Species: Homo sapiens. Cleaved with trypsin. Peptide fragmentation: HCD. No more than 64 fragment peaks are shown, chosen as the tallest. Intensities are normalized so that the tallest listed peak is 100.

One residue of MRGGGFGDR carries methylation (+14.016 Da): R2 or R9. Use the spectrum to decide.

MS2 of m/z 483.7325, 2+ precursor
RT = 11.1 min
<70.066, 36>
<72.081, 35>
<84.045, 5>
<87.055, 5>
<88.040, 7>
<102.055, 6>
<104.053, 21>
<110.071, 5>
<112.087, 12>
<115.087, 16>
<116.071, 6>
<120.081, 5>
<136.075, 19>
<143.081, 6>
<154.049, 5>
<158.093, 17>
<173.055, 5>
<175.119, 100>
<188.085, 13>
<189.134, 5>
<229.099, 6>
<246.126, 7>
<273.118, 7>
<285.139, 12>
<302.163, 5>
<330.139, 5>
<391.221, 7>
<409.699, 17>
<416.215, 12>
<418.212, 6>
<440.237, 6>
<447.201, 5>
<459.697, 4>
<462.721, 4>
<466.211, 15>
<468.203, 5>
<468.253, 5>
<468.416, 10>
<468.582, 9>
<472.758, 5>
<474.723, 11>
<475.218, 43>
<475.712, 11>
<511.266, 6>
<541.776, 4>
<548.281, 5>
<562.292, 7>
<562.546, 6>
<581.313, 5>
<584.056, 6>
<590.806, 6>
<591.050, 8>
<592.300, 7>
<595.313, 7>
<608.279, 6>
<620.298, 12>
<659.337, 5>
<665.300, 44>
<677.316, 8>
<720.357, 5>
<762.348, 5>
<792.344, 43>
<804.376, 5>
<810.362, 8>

The site of modification is R2; the peptide is MR(me)GGGFGDR. Placement on R2 fits y1 at 175.119, y7 at 665.300 and b8 at 792.344; placement on R9 does not.

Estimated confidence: 99%
Peak annotations:
- 175.119: y1
- 665.300: y7
- 792.344: b8
- 475.218: prec-NH3(2+)
- 104.053: immonium M
- 158.093: y1-NH3
- 409.699: y8-NH3(2+)
- 620.298: b6
- 112.087: immonium R-NH3
- 285.139: b2-NH3
- 474.723: prec-H2O(2+)
- 677.316: b7
- 592.300: a6
- 88.040: immonium D
- 273.118: y2-NH3
- 418.212: y8(2+)
- 608.279: y6
- 120.081: immonium F
- 330.139: y3-NH3
- 173.055: int(GD)
- 302.163: b2